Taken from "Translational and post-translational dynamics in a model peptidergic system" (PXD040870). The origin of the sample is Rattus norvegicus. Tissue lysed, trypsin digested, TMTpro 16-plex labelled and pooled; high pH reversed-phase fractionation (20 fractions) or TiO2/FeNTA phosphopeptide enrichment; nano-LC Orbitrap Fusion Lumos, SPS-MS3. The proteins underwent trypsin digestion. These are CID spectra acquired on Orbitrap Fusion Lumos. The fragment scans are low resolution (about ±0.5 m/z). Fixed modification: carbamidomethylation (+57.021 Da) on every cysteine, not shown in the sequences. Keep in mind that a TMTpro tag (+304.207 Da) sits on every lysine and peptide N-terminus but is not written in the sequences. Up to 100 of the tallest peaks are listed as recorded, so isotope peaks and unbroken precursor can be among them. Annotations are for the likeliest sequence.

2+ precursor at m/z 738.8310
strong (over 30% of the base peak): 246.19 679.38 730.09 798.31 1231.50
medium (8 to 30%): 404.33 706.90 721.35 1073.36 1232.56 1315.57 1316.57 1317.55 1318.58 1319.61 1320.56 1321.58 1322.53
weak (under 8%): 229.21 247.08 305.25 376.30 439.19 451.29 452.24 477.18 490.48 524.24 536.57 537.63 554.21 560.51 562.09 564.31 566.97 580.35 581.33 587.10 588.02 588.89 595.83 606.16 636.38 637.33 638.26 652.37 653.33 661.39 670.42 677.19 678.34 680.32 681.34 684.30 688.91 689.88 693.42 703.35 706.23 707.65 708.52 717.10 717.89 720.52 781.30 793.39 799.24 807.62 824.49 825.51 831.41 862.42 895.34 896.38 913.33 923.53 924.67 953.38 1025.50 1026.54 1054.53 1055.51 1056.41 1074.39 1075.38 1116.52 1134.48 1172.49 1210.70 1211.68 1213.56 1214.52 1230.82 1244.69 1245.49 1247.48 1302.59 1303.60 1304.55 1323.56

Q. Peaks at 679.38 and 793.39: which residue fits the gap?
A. The spacing comes out at 114.01. That corresponds to asparagine (N), residue mass 114.04.

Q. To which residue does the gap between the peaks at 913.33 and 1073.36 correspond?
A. Spacing 160.03 -> cysteine (C) with carbamidomethylation, residue mass 160.03.

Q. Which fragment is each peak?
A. 246.19 y2, 376.30 a1, 404.33 b1, 564.31 b2, 679.38 b3, 680.32 b3 M+1, 730.09 parent-18^2+, 781.30 y6-17, 793.39 b4, 798.31 y6, 799.24 y6 M+1, 913.33 y7, 953.38 b5, 1073.36 y8, 1074.39 y8 M+1, 1116.52 b6, 1214.52 b7-17, 1231.50 b7, 1232.56 b7 M+1, 1302.59 b8, 1303.60 b8 M+1

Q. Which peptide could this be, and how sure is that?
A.
1. VCDNCYDAR (prob. 99%)

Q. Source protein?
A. Zinc finger FYVE domain-containing protein 1 (Zfyve1, D4A3T4), residues 650 to 658.

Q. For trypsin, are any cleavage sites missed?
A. Missed cleavages: none.

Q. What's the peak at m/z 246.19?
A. Assignment for m/z 246.19: y2, i.e. the last 2 residues (AR), charge 1+.

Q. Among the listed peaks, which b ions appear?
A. b1, b2, b3, b4, b5, b6, b7 and b8.